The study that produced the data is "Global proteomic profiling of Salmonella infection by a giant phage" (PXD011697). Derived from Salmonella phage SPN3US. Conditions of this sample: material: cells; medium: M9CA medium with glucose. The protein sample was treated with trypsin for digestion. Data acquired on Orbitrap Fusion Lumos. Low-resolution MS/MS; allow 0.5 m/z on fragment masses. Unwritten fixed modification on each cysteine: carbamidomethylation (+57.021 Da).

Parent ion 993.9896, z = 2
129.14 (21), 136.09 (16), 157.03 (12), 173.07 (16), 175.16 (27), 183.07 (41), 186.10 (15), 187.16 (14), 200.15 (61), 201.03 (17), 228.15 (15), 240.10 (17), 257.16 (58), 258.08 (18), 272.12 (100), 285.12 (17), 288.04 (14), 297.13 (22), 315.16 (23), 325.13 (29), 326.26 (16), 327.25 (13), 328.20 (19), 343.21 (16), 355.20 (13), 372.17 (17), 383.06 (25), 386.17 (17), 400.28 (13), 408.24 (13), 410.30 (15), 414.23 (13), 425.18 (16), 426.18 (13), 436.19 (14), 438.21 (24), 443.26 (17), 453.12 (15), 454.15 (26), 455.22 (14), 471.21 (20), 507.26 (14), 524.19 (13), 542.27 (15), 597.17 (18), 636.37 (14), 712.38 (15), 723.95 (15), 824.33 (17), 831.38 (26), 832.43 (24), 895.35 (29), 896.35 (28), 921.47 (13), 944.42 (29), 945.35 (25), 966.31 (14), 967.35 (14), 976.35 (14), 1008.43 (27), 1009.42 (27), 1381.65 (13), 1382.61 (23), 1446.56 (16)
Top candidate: AQGVDAPLNIIACENM[+15.9949]VR
P(correct): 0.90
PTMs: oxidation on M16
Calculated mass: 1985.9663 Da
Precursor error: -0.8 ppm
Backbone bonds with an ion: 8 of 17
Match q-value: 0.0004
Observed mass: 1985.965 Da
Peak assignments:
175.16	y1
824.33	y6
895.35	y7
1008.43	y8
200.15	b2
257.16	b3
471.21	b5
542.27	b6
157.03	y1-H2O
183.07	b2-NH3
240.10	b3-NH3
453.12	b5-H2O
454.15	b5-NH3
524.19	b6-H2O
328.20	a4
443.26	a5